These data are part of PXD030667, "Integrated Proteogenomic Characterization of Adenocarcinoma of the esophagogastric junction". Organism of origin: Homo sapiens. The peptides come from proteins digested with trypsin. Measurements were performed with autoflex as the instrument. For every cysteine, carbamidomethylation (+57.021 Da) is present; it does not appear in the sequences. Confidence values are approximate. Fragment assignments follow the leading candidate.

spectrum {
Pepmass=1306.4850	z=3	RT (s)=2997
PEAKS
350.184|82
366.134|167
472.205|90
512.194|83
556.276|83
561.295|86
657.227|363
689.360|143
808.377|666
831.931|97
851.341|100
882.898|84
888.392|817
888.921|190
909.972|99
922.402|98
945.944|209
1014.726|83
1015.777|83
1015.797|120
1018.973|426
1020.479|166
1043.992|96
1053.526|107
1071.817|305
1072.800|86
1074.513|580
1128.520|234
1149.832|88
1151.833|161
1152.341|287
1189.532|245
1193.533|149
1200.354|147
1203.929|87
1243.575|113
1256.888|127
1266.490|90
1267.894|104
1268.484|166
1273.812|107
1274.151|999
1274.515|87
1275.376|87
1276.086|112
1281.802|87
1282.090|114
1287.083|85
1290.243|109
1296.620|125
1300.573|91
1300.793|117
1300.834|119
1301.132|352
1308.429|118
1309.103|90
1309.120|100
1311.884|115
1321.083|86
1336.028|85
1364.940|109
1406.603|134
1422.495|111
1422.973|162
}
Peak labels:
561.295	y5
689.360	y6 +Q
1074.513	y10
1189.532	y11 +D
808.377	y15^2
888.392	y16^2 +C
1128.520	y20^2
1071.817	b19^2
1151.833	b20^2 +C
1200.354	b21^2 +P
1256.888	b22^2 +I
1364.940	b24^2 +TD
1273.812	precursor-H3PO4^3
1300.793	precursor-NH3^3
1152.341	b20^2 iso1
1301.132	precursor-NH3^3 iso1
Ranked matches:
#1 AGHDGDS(ph)DGDS(ph)DDEEGYFICPITDDPSSNQNVNSK (confidence 70%)
#2 AGHDGDS(ph)DGDSDDEEGY(ph)FICPITDDPSSNQNVNSK (confidence 10%)
#3 AGHDGDSDGDS(ph)DDEEGY(ph)FICPITDDPSSNQNVNSK (confidence 5%)
Source protein: Eukaryotic elongation factor 2 kinase (EEF2K, O00418) | Residues: 21-55 | Precursor neutral mass: 3916.433 Da